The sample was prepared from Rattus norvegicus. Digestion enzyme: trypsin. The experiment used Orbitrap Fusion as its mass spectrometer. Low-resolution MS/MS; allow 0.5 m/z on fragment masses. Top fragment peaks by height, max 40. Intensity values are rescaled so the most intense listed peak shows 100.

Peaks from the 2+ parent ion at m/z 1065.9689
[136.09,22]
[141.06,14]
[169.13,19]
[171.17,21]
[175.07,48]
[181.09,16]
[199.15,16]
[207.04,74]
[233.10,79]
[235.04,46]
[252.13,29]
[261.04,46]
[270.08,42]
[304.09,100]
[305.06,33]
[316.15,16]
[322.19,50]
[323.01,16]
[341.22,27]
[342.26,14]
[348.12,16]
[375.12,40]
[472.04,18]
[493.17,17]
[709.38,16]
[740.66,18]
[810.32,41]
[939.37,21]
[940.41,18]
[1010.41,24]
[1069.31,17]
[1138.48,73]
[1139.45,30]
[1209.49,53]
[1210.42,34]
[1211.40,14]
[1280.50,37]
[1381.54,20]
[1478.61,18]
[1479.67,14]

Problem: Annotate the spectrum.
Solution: y1 = 175.07 | y2 = 304.09 | y3 = 375.12 | y6 = 709.38 | y7 = 810.32 | y8 = 939.37 | y9 = 1010.41 | y11 = 1138.48 | y12 = 1209.49 | y13 = 1280.50 | y14 = 1381.54 | y15 = 1478.61 | b2 = 235.04 | b3 = 322.19 | b5-H2O = 472.04 | a2 = 207.04 | Y immonium = 136.09 | y11 M+1 = 1139.45 | y12 M+1 = 1210.42 | y15 M+1 = 1479.67

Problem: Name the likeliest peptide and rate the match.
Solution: SFSAPYPTAAAGAETC[Carbamidomethyl]SSAER
Match probability: 0.99

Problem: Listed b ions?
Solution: b2 and b3.